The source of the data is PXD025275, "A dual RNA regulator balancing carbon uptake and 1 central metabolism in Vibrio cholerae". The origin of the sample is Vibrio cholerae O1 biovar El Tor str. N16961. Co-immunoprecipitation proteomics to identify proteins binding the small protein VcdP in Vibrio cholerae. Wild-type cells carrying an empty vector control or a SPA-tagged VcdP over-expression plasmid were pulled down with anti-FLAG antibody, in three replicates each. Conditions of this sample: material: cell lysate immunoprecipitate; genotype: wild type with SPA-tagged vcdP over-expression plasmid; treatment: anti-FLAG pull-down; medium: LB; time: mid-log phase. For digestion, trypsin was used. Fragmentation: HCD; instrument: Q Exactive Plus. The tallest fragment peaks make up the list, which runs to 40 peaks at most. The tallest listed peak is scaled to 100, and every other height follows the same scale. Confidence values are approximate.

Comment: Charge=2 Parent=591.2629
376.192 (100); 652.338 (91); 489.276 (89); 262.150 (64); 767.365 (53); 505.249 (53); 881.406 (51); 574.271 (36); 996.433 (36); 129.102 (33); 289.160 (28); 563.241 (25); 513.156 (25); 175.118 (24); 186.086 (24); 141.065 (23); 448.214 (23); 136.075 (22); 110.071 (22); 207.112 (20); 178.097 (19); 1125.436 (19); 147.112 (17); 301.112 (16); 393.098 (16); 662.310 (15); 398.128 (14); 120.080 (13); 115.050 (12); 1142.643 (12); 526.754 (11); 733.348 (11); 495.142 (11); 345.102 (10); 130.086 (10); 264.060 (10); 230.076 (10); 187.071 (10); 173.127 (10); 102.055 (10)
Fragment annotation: 175.118 (y1); 289.160 (y3); 376.192 (y4); 489.276 (y5); 652.338 (y6); 767.365 (y7); 881.406 (y8); 996.433 (y9); 115.050 (b2); 186.086 (b3); 301.112 (b4); 398.128 (b5-NH3); 513.156 (b6-NH3); 187.071 (int(AD)); 230.076 (int(DN)); 345.102 (int(DND)); 136.075 (immonium Y)
Proposed sequence: GGADNDYLSGGR [near certain, 99%]
Molecular formula: C47H72N16O20; Theoretical neutral mass: 1180.5109 Da; Error: +0.3 ppm; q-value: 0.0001; Observed mass: 1180.511 Da; Order not fixed by the main ion series: none